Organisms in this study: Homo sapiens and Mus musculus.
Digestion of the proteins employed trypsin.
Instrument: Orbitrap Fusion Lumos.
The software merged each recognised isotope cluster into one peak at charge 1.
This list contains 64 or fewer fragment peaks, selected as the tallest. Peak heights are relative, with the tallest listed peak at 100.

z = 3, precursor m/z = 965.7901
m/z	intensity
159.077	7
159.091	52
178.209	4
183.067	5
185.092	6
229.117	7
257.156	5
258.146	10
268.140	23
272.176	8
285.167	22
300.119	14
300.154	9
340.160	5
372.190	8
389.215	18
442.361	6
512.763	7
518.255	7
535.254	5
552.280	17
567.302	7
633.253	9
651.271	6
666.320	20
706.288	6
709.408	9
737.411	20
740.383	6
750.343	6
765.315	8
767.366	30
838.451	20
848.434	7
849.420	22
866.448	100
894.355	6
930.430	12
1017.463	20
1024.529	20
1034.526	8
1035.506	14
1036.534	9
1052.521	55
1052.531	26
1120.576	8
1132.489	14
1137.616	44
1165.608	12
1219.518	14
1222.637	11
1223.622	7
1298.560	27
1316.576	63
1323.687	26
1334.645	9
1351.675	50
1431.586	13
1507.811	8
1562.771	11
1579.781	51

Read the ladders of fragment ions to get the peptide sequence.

Precursor: m/z 965.7901; charge: 3+; neutral mass: 2894.348 Da.

y ladder, starting at 19.018 for water plus a proton, read from the C-terminus:
y 389.215: +370.197 = a gap that this step does not resolve
y 552.280: +163.065 = Y
y 666.320: +114.040 = N
y 767.366: +101.046 = T
y 930.430: +163.064 = Y
y 1017.463: +87.033 = S
y 1132.489: +115.026 = D
y 1219.518: +87.029 = S
y 1316.576: +97.058 = P
y 1431.586: +115.010 = D
Last y ion to MH+: 1463.77 = a gap that this step does not resolve

Reading the b ions from the N-terminus, with a proton (1.007) as the start:
b2 285.167: +284.160 = a gap, perhaps Q + R
b 567.302: +282.135 = a gap that this step does not resolve
b 737.411: +170.109 = a gap, perhaps A + V, or G + L/I
b 866.448: +129.037 = E
b 1052.531: +186.083 = W
b 1165.608: +113.077 = L/I
b 1222.637: +57.029 = G
b 1351.675: +129.038 = E
b 1579.781: +228.106 = a gap, perhaps D + L/I, or E + V, or M + P

Between the cleavages of b 1351.675 and y 1431.586, by the precursor mass: 113.10 = L/I

Together the steps give [284.160][282.135][170.109]EWLGELDPSDSYTNY[370.197], with each open stretch written as its mass. I and L are not distinguished.

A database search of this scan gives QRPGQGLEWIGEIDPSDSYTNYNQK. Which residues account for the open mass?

284.160 = QR (calculated 284.160)
282.135 = PGQ (calculated 282.133)
170.109 = GL (calculated 170.106)
370.197 = NQK (calculated 370.196)
Total: 2894.347 Da calculated, 2894.348 Da from the precursor.

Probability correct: 0.99
Peak assignments: 866.45 b8, 1316.58 y11, 159.09 Imm-W, 1579.78 b14, 1351.68 b12, 1137.62 a10, 767.37 y6, 1298.56 y11-18, 1052.53 b9, 1323.69 a12, 268.14 b2-17, 849.42 b8-17, 285.17 b2, 1017.46 y8, 1024.53 a9, 666.32 y5, 737.41 b7, 838.45 a8, 389.22 y3, 552.28 y4, 1132.49 y9, 300.12 int. DPS, 1219.52 y10, 1035.51 b9-17, 1431.59 y12, 930.43 y7, 1165.61 b10, 1562.77 b14-17, 1222.64 b11, 258.15 y2-17, 709.41 a7, 1334.65 b12-17, 300.15 int. GLE, 1034.53 b9-18, 372.19 y3-17, 848.43 b8-18, 567.30 b5, 518.26 b9-17^2, 229.12 int. ID, 185.09 int. PS, 750.34 y6-17, 535.25 y4-17, 340.16 int. PGQG